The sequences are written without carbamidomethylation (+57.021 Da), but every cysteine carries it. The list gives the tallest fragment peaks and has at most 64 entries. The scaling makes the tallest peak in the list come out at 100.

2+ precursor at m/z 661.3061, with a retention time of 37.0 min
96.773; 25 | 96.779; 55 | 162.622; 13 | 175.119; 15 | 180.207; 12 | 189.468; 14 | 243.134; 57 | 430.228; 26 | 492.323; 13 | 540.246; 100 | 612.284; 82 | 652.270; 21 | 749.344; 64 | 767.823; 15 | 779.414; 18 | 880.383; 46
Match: IEAQMHGGGHER
Confidence: 90%
Other contenders: none
Molecular formula: C53H84N20O18S; Calculated monoisotopic mass: 1320.5993 Da; Intensity explained: 63%; Bond coverage: 5 of 11; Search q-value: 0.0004; Species: Escherichia coli
Explained peaks: 540.246 -> y10++; 612.284 -> y6; 749.344 -> y7; 243.134 -> b2; 880.383 -> y8; 175.119 -> y1

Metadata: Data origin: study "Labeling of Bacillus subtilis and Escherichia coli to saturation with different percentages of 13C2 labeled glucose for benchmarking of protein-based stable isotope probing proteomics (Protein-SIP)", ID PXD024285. Organisms in this study: Escherichia coli and Bacillus subtilis subsp. subtilis 6051-HGW. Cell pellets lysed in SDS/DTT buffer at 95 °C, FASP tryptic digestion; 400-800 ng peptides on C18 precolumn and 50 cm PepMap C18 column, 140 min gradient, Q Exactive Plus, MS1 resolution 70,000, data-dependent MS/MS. The sample: strain: K12; material: cells; medium: M9 minimal medium with glucose; treatment: glucose-2-13C labeling; dose: 0% 13C2 glucose (natural abundance). Digestion: trypsin. Fragmentation: HCD; instrument: Q Exactive Plus.